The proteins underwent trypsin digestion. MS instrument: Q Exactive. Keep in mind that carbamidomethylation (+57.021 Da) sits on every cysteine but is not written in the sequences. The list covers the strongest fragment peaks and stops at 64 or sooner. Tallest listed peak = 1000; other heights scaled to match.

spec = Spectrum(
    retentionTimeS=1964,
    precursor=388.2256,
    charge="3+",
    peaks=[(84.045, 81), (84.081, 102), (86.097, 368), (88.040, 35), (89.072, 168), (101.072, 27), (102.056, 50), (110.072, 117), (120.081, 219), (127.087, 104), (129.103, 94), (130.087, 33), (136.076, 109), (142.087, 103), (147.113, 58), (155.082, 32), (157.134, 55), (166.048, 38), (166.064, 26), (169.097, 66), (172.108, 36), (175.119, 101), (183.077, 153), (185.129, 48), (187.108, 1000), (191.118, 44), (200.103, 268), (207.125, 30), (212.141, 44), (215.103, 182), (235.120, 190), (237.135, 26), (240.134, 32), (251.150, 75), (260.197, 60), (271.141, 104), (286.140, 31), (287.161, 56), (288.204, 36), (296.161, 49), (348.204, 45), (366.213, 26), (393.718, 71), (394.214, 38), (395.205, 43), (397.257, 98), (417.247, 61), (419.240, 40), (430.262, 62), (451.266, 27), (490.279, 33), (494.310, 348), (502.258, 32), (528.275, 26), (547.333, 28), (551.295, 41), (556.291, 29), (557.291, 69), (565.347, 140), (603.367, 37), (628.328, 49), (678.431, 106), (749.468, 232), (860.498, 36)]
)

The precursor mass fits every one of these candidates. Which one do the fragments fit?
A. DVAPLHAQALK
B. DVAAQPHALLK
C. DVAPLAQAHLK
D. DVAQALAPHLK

Candidate D.

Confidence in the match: 0.99
Fragment annotation: imm(Q-NH3) at 84.045; imm(K-NH3) at 84.081; imm(L/I) at 86.097; a1 at 88.040; imm(Q) at 101.072; imm(H) at 110.072; y1-H2O at 129.103; y1-NH3 at 130.087; y1 at 147.113; AL-CO internal at 157.134; AP internal at 169.097; AQ-CO internal at 172.108; AL internal at 185.129; a2 at 187.108; AQ internal at 200.103; PH-CO internal at 207.125; b2 at 215.103; PH internal at 235.120; HL internal at 251.150; y2 at 260.197; AQA internal at 271.141; b3 at 286.140; PHL internal at 348.204; y3 at 397.257; LAPH internal at 419.240; y4 at 494.310; y5 at 565.347; y6 at 678.431; y7 at 749.468; y8-NH3 at 860.498